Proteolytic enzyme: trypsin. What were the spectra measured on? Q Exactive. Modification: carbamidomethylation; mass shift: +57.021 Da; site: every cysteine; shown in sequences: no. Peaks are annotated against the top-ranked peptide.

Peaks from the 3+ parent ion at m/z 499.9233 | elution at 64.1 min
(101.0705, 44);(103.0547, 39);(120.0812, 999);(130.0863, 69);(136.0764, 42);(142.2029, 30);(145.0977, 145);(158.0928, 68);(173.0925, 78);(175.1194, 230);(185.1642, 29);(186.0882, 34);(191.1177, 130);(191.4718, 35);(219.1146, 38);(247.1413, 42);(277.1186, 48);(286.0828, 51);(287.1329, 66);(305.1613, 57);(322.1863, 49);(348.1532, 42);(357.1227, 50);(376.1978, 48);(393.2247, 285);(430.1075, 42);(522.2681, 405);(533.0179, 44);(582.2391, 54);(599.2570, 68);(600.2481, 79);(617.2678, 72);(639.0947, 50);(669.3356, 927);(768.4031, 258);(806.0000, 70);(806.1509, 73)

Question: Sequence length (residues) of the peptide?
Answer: It has 14 residues.

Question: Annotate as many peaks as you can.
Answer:
- 120.0812: immonium F
- 145.0977: a2
- 158.0928: y1-17
- 173.0925: b2
- 175.1194: y1
- 186.0882: internal AN
- 191.1177: internal AF-28
- 219.1146: internal AF
- 277.1186: internal FE
- 287.1329: b3
- 305.1613: y2-17
- 322.1863: y2
- 348.1532: internal FEA
- 376.1978: y3-17
- 393.2247: y3
- 522.2681: y4
- 599.2570: b7-18
- 600.2481: b7-17
- 617.2678: b7
- 669.3356: y5
- 768.4031: y6

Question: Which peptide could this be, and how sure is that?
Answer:
#1 TANMGAALVFEAFR, 99%

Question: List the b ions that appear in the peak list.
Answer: b2, b3 and b7.

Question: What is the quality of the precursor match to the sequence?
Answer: The calculated m/z equals 499.9221; accordingly, the error equals +2.3 ppm.

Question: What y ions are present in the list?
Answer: y1, y2, y3, y4, y5 and y6.

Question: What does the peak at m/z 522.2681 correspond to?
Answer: That peak, m/z 522.2681, is y4: the last 4 residues (EAFR), charge 1+.